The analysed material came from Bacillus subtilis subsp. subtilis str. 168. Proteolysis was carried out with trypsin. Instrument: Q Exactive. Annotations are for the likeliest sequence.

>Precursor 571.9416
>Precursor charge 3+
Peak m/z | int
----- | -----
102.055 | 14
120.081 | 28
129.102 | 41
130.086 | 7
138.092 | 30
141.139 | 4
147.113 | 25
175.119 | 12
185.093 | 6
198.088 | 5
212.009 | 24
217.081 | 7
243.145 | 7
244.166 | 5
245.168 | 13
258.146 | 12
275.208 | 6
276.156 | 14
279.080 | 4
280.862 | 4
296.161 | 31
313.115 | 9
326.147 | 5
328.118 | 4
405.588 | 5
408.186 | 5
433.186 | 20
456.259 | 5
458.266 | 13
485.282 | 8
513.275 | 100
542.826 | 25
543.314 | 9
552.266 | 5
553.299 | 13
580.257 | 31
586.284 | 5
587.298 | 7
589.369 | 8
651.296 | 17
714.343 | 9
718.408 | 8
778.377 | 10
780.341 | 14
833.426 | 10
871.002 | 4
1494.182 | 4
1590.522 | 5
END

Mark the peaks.
- 102.055: immonium E
- 120.081: immonium F
- 129.102: y(1)-H2O
- 130.086: y(1)-NH3
- 147.113: y(1)
- 275.208: y(2)
- 326.147: b(5)²⁺
- 433.186: b(3)
- 580.257: b(4)
- 587.298: b(5)-CH4SO
- 589.369: y(5)
- 651.296: b(5)
- 718.408: y(6)
- 780.341: b(6)
- 833.426: y(7)

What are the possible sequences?
REM(+15.99)FAETDETVNKK, 99%

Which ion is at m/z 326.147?
Peak at m/z 326.147, assigned b(5)²⁺: the first 5 residues (REMFA), charge 2+.

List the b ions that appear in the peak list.
b3, b4, b5 and b6.

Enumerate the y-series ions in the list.
y1, y2, y5, y6 and y7.